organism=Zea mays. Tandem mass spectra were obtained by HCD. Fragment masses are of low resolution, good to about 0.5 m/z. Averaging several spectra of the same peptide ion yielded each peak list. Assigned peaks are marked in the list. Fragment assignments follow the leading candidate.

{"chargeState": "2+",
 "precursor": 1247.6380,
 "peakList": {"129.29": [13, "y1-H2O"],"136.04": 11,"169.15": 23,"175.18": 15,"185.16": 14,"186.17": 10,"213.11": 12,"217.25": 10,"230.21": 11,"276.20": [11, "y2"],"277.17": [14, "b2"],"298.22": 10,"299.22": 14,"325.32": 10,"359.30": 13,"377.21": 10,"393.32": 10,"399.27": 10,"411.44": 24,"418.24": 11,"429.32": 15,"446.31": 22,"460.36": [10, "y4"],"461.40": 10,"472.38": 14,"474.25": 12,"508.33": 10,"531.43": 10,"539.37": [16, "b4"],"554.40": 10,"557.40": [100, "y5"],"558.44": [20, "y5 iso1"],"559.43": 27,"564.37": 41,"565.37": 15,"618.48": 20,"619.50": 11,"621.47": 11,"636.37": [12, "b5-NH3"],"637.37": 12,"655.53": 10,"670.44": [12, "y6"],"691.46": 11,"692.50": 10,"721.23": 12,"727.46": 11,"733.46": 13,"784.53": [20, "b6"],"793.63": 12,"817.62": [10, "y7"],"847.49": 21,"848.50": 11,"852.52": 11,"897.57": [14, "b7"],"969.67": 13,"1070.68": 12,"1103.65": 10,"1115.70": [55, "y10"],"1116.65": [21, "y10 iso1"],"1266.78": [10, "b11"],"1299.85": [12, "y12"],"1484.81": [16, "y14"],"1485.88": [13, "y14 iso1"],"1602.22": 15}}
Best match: FEFDNMIIGQAIPSNFIPAIEK
Confidence in the match: 0.99
Modified residues: none; Chemical formula: C116H176N26O33S; Matched intensity: 37%; Cleavages seen: 13 of 21